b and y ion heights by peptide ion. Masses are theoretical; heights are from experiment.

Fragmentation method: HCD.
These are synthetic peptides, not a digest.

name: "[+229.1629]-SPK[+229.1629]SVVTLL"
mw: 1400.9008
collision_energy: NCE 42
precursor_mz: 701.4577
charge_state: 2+
peak_mz: [132.102, 245.186, 317.202, 429.776, 479.310, 528.845, 543.360, 579.368, 635.910, 771.513, 858.545, 957.613, 1056.682, 1085.713, 1157.729]
y: [2, 8, 41, 51, 100, 72, 3, 49, 6, 4, 6, 6, 3, 6, 1]
ion: ["y(1)", "y(2)", "b(1)", "b(4)(2+)", "b(5)(2+)", "b(6)(2+)", "y(8)(2+)", "b(7)(2+)", "b(8)(2+)", "b(3)", "b(4)", "b(5)", "b(6)", "y(8)", "b(7)"]

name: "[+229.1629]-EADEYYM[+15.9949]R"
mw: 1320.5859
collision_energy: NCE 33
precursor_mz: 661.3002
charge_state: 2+
peak_mz: [175.119, 322.154, 359.213, 389.165, 430.250, 485.218, 545.277, 648.281, 674.319, 777.324, 837.383, 892.351, 963.388, 1000.446, 1147.482]
y: [62, 3, 32, 1, 11, 2, 100, 16, 55, 21, 52, 3, 7, 29, 7]
ion: ["y(1)", "y(2)", "b(1)", "y(5)(2+)", "b(2)", "y(3)", "b(3)", "y(4)", "b(4)", "y(5)", "b(5)", "y(6)", "y(7)", "b(6)", "b(7)"]

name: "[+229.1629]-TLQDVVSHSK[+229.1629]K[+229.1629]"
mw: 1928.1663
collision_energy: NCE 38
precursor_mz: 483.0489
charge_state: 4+
peak_mz: [319.880, 331.218, 348.890, 367.270, 376.276, 381.913, 410.786, 414.936, 444.302, 479.316, 522.832, 572.361, 621.900, 679.414, 687.387, 786.456, 820.566, 885.524, 972.556]
y: [13, 11, 7, 7, 9, 3, 42, 1, 24, 38, 100, 64, 5, 8, 86, 19, 2, 3, 2]
ion: ["y(4)(3+)", "b(1)", "y(5)(3+)", "y(2)(2+)", "y(1)", "y(6)(3+)", "y(3)(2+)", "y(7)(3+)", "b(2)", "y(4)(2+)", "y(5)(2+)", "b(3)", "y(7)(2+)", "y(8)(2+)", "b(4)", "b(5)", "y(3)", "b(6)", "b(7)"]

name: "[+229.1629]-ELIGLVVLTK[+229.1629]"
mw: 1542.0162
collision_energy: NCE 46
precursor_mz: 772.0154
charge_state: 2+
peak_mz: [359.213, 376.276, 472.297, 477.323, 585.381, 590.407, 642.402, 689.476, 755.486, 788.544, 854.555, 953.623, 958.650]
y: [100, 21, 59, 21, 22, 14, 50, 9, 28, 3, 13, 4, 2]
ion: ["b(1)", "y(1)", "b(2)", "y(2)", "b(3)", "y(3)", "b(4)", "y(4)", "b(5)", "y(5)", "b(6)", "b(7)", "y(7)"]

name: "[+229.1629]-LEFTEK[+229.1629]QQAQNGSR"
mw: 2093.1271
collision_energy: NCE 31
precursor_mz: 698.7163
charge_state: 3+
peak_mz: [175.119, 262.151, 319.172, 343.254, 433.215, 472.297, 561.274, 603.860, 619.365, 623.347, 632.311, 667.890, 687.868, 720.413, 731.919, 738.392, 760.370, 767.438, 811.926, 831.467, 849.456, 876.447, 888.488, 916.999, 960.515]
y: [67, 6, 17, 73, 17, 69, 19, 50, 23, 94, 25, 60, 19, 17, 75, 27, 25, 67, 81, 62, 42, 98, 46, 23, 100]
ion: ["y(1)", "y(2)", "y(3)", "b(1)", "y(4)", "b(2)", "y(5)", "b(6)(2+)", "b(3)", "y(9)(2+)", "y(6)", "b(7)(2+)", "y(10)(2+)", "b(4)", "b(8)(2+)", "y(11)(2+)", "y(7)", "b(9)(2+)", "y(12)(2+)", "b(10)(2+)", "b(5)", "y(13)(2+)", "b(11)(2+)", "b(12)(2+)", "b(13)(2+)"]

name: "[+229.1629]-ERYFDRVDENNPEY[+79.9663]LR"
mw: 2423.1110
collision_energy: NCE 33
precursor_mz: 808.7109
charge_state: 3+
peak_mz: [175.119, 288.203, 359.213, 379.168, 470.740, 515.314, 531.233, 548.790, 598.325, 655.838, 678.377, 720.359, 742.830, 757.328, 777.381, 834.402, 871.371, 940.473, 947.450, 985.414, 1068.965, 1114.456, 1125.507]
y: [59, 8, 8, 2, 25, 5, 17, 14, 6, 100, 2, 15, 35, 44, 63, 24, 10, 30, 14, 9, 5, 13, 3]
ion: ["y(1)", "y(2)", "b(1)", "y(5)(2+)", "b(5)(2+)", "b(2)", "y(3)", "b(6)(2+)", "b(7)(2+)", "b(8)(2+)", "b(3)", "b(9)(2+)", "y(11)(2+)", "y(5)", "b(10)(2+)", "b(11)(2+)", "y(6)", "b(5)", "b(13)(2+)", "y(7)", "b(14)(2+)", "y(8)", "b(15)(2+)"]

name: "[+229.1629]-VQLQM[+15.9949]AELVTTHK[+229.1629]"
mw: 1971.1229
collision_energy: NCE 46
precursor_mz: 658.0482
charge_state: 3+
peak_mz: [257.171, 307.695, 329.239, 358.219, 376.276, 457.297, 513.335, 570.381, 614.382, 698.440, 715.430, 814.498, 845.475, 916.512, 927.582, 1045.555, 1158.639]
y: [27, 5, 32, 4, 82, 100, 41, 57, 18, 68, 22, 7, 7, 4, 2, 5, 1]
ion: ["y(2)(2+)", "y(3)(2+)", "b(1)", "y(4)(2+)", "y(1)", "b(2)", "y(2)", "b(3)", "y(3)", "b(4)", "y(4)", "y(5)", "b(5)", "b(6)", "y(6)", "b(7)", "b(8)"]

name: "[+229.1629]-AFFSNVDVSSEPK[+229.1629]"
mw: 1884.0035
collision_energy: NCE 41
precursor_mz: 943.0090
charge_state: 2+
peak_mz: [301.207, 376.276, 448.276, 473.328, 595.344, 602.371, 682.376, 689.403, 776.435, 796.419, 875.504, 895.488, 990.531, 1010.514, 1109.583, 1196.615]
y: [84, 22, 51, 100, 19, 3, 11, 4, 6, 17, 3, 4, 2, 17, 2, 1]
ion: ["b(1)", "y(1)", "b(2)", "y(2)", "b(3)", "y(3)", "b(4)", "y(4)", "y(5)", "b(5)", "y(6)", "b(6)", "y(7)", "b(7)", "b(8)", "b(9)"]

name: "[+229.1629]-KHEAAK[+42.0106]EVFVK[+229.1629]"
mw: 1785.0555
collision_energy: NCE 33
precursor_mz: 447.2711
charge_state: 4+
peak_mz: [238.176, 311.710, 312.687, 312.854, 348.206, 355.868, 376.276, 383.724, 468.777, 475.344, 495.324, 533.298, 582.832, 622.413, 624.367, 656.367, 695.404, 721.481, 766.441]
y: [2, 1, 15, 2, 18, 5, 92, 20, 72, 69, 8, 100, 19, 41, 4, 2, 7, 2, 7]
ion: ["y(2)(2+)", "y(3)(2+)", "b(3)(2+)", "b(6)(3+)", "b(4)(2+)", "b(7)(3+)", "y(1)", "b(5)(2+)", "b(6)(2+)", "y(2)", "b(2)", "b(7)(2+)", "b(8)(2+)", "y(3)", "b(3)", "b(9)(2+)", "b(4)", "y(4)", "b(5)"]

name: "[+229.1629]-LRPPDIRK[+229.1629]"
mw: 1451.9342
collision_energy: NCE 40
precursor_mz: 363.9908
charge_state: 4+
peak_mz: [250.181, 254.167, 266.692, 298.708, 323.234, 343.254, 347.234, 376.276, 380.748, 404.748, 429.274, 477.800, 499.355, 539.340, 645.461, 693.461, 808.488, 857.541]
y: [18, 4, 6, 14, 100, 27, 7, 54, 4, 49, 8, 5, 4, 1, 1, 1, 2, 1]
ion: ["b(2)(2+)", "y(4)(3+)", "y(2)(2+)", "b(3)(2+)", "y(3)(2+)", "b(1)", "b(4)(2+)", "y(1)", "y(4)(2+)", "b(5)(2+)", "y(5)(2+)", "y(6)(2+)", "b(2)", "b(7)(2+)", "y(3)", "b(4)", "b(5)", "y(5)"]

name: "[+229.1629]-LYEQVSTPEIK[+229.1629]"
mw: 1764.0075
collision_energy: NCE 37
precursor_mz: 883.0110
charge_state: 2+
peak_mz: [343.254, 376.276, 489.360, 506.318, 635.360, 715.455, 763.419, 816.503, 862.487, 903.535, 949.519, 1002.603, 1050.567, 1130.662, 1276.662, 1422.768]
y: [63, 86, 38, 35, 48, 100, 64, 20, 32, 32, 25, 8, 20, 9, 8, 8]
ion: ["b(1)", "y(1)", "y(2)", "b(2)", "b(3)", "y(4)", "b(4)", "y(5)", "b(5)", "y(6)", "b(6)", "y(7)", "b(7)", "y(8)", "b(9)", "y(10)"]

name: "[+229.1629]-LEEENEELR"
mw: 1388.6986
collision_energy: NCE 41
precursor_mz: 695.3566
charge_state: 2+
peak_mz: [175.119, 288.203, 343.254, 417.246, 472.297, 546.288, 601.339, 660.331, 730.382, 789.374, 844.425, 918.416, 973.468, 1047.459, 1102.510]
y: [100, 91, 36, 21, 41, 7, 44, 25, 48, 18, 47, 21, 32, 17, 19]
ion: ["y(1)", "y(2)", "b(1)", "y(3)", "b(2)", "y(4)", "b(3)", "y(5)", "b(4)", "y(6)", "b(5)", "y(7)", "b(6)", "y(8)", "b(7)"]

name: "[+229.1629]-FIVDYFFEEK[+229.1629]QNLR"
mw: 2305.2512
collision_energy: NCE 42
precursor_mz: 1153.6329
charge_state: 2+
peak_mz: [175.119, 288.203, 377.239, 402.246, 490.323, 530.305, 589.391, 704.418, 801.927, 867.481, 887.562, 1014.550, 1016.605, 1145.648, 1439.784, 1602.848]
y: [16, 5, 100, 6, 41, 4, 13, 49, 2, 10, 11, 6, 7, 3, 2, 4]
ion: ["y(1)", "y(2)", "b(1)", "y(3)", "b(2)", "y(4)", "b(3)", "b(4)", "y(10)(2+)", "b(5)", "y(5)", "b(6)", "y(6)", "y(7)", "y(9)", "y(10)"]